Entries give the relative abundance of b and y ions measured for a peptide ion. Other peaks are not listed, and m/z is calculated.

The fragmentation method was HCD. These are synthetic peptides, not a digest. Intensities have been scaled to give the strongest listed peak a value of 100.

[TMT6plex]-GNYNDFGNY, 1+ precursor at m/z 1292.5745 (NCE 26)
287.192 -> 3 "b1"
401.235 -> 8 "b2"
564.298 -> 13 "b3"
678.341 -> 18 "b4"
793.368 -> 100 "b5"
940.436 -> 33 "b6"
997.458 -> 18 "b7"
1111.501 -> 36 "b8"

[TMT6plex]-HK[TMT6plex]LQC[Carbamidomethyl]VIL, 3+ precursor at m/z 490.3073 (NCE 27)
132.102 -> 8 "y1"
245.186 -> 12 "y2"
362.747 -> 2 "b2^2"
367.229 -> 3 "b1"
419.289 -> 5 "b3^2"
483.318 -> 19 "b4^2"
563.334 -> 56 "b5^2"
612.868 -> 100 "b6^2"
669.410 -> 25 "b7^2"

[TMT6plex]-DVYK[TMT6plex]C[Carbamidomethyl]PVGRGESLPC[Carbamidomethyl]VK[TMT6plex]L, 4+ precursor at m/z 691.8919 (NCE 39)
132.102 -> 3 "y1"
345.197 -> 100 "b1"
374.733 -> 2 "y4^2"
423.259 -> 17 "y5^2"
444.266 -> 26 "b2"
482.797 -> 29 "b4^2"
489.360 -> 71 "y2"
511.959 -> 7 "b9^3"
523.318 -> 3 "y7^2"
562.812 -> 43 "b5^2"
573.980 -> 16 "b11^3"
588.428 -> 38 "y3"
602.991 -> 21 "b12^3"
607.329 -> 17 "b3"
611.339 -> 7 "b6^2"
616.350 -> 2 "y9^2"
640.685 -> 10 "b13^3"
660.873 -> 22 "b7^2"
673.036 -> 9 "b14^3"
689.384 -> 16 "b8^2"
722.911 -> 3 "y11^2"
726.380 -> 9 "b15^3"
748.459 -> 31 "y4"
774.434 -> 10 "y16^3"
807.457 -> 9 "y17^3"
820.971 -> 9 "y13^2"
845.512 -> 60 "y5"
860.466 -> 12 "b11^2"
900.987 -> 5 "y14^2"
903.982 -> 17 "b12^2"
958.596 -> 9 "y6"
960.524 -> 9 "b13^2"
1045.628 -> 5 "y7"
1089.066 -> 5 "b15^2"
1124.617 -> 9 "b5"
1138.600 -> 3 "b16^2"
1231.692 -> 3 "y9"

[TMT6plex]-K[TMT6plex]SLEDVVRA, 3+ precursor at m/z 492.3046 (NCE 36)
246.156 -> 2 "y2"
294.218 -> 5 "b1^2"
337.734 -> 5 "b2^2"
345.224 -> 2 "y3"
394.276 -> 4 "b3^2"
444.293 -> 24 "y4"
458.797 -> 8 "b4^2"
516.310 -> 100 "b5^2"
559.320 -> 6 "y5"
565.845 -> 29 "b6^2"
587.428 -> 1 "b1"
615.379 -> 12 "b7^2"
688.362 -> 6 "y6"
801.446 -> 3 "y7"
888.479 -> 10 "y8"
1031.614 -> 2 "b5"
1130.682 -> 1 "b6"

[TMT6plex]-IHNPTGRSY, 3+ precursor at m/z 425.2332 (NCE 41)
182.081 -> 6 "y1"
240.660 -> 11 "b2^2"
269.113 -> 7 "y2"
297.682 -> 5 "b3^2"
340.672 -> 3 "y6^2"
343.254 -> 100 "b1"
425.214 -> 7 "y3"
480.313 -> 40 "b2"
482.236 -> 26 "y4"
583.283 -> 40 "y5"
594.356 -> 5 "b3"
680.336 -> 39 "y6"
794.379 -> 4 "y7"

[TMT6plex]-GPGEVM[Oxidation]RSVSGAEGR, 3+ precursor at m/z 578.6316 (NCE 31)
175.119 -> 17 "y1"
232.140 -> 100 "y2"
570.308 -> 33 "b4"
576.274 -> 33 "y6"
582.793 -> 33 "y11^2"
669.377 -> 17 "b5"
751.877 -> 83 "b13^2"
762.374 -> 17 "y8"